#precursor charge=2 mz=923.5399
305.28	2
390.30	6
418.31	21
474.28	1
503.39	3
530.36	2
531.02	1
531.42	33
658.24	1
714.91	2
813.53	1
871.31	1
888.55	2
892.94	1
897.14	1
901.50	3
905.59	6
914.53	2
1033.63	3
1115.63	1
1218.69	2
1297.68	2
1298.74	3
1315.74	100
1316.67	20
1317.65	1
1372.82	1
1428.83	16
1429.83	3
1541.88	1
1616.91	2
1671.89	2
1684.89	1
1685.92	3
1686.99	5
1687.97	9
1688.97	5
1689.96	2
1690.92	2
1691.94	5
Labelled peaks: 905.59 = y9, 1033.63 = y10 +Q, 1218.69 = y12 +GQ, 1315.74 = y13 +P, 1428.83 = y14 +I, 418.31 = b1 +[TMTpro]-L, 531.42 = b2 +I, 813.53 = b5 +PGQ, 1372.82 = b11, 1297.68 = y13-18, 1298.74 = y13-17, 390.30 = a1, 503.39 = a2, 1316.67 = y13 M+1, 1429.83 = y14 M+1
Call: [TMTpro]-LIPGQQSSGTVTVVR
P(correct): 99%
Could also be: nothing close
Monoisotopic mass: 1845.0645 Da
Share of listed intensity explained: 79%
Cleavages seen: 6 of 14
Species: Streptomyces formicae

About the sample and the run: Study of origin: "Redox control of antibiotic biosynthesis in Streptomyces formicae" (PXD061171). Source organism: Streptomyces formicae. Conditions of this sample: material: whole-cell biomass; medium: SFM agar; time: 5 days growth. Proteolysis: trypsin. The spectra come from Orbitrap Eclipse, and fragmentation was by CID. The fragment scans are low resolution (about ±0.5 m/z).